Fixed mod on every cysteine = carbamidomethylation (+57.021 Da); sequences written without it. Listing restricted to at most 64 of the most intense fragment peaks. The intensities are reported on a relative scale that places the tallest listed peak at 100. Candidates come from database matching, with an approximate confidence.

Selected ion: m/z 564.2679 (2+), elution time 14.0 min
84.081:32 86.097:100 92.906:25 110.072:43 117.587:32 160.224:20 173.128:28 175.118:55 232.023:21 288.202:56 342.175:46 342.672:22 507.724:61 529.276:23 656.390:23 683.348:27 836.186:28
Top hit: LSDEHEEIR (confidence 98%)
Modifications: none
Molecular formula: C46H74N14O19
Calculated mass: 1126.5255 Da
Mass error: -3.7 ppm
Backbone bonds with an ion: 4 of 8
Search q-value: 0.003
Taxon: Nitrospira moscoviensis
Residues whose order the peaks leave open: S2-E4, H5-E7
Matched peaks: 86.097 (immonium L/I); 507.724 (y8 2+); 288.202 (y2); 175.118 (y1); 342.175 (y5 2+); 110.072 (immonium H); 173.128 (a2); 683.348 (y5)

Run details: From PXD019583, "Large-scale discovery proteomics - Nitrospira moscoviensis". Biological source: Nitrospira moscoviensis. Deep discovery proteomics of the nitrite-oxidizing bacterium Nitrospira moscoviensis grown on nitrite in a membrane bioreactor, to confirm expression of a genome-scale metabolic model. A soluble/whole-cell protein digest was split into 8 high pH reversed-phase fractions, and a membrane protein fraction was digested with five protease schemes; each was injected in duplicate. Recorded for this sample: run type: fraction series; strain: M-1; genome: NZ_CP011801.1; material: cells; medium: NOB mineral salts medium with nitrite; setting: membrane bioreactor, steady state; extract: soluble protein fraction, high pH reversed-phase fractionated; fraction: high pH fraction 8. Protease used: trypsin. Which instrument? Q Exactive.